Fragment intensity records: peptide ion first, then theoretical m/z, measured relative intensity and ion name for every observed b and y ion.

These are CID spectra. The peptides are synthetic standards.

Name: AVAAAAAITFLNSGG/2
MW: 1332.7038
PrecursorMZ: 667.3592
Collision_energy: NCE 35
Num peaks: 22
220.093 2 y3
242.150 2 b3
313.187 3 b4
334.136 9 y4
384.224 6 b5
447.220 11 y5
455.261 15 b6
526.298 29 b7
594.288 31 y6
639.382 100 b8
695.336 97 y7
740.430 22 b9
808.420 27 y8
879.457 17 y9
887.499 6 b10
950.494 7 y10
1000.583 14 b11
1021.531 3 y11
1092.568 3 y12
1114.625 5 b12
1163.605 1 y13
1201.658 3 b13

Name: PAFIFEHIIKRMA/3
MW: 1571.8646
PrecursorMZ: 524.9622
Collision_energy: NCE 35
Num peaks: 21
169.097 4 b2
316.166 4 b3
366.233 2 y6^2+
377.197 2 y3
421.713 9 b7^2+
429.250 2 b4
434.763 9 y7^2+
478.255 3 b8^2+
499.284 8 y8^2+
505.292 6 y4
572.818 21 y9^2+
576.318 1 b5
598.845 2 b10^2+
618.376 10 y5
629.360 13 y10^2+
702.895 100 y11^2+
705.361 2 b6
731.460 3 y6
738.413 40 y12^2+
842.420 2 b7
868.519 1 y7

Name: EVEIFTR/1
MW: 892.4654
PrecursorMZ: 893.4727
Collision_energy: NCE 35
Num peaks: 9
276.167 2 y2
358.161 10 b3
423.235 7 y3
471.245 2 b4
536.319 100 y4
618.313 6 b5
665.362 3 y5
719.361 1 b6
764.430 61 y6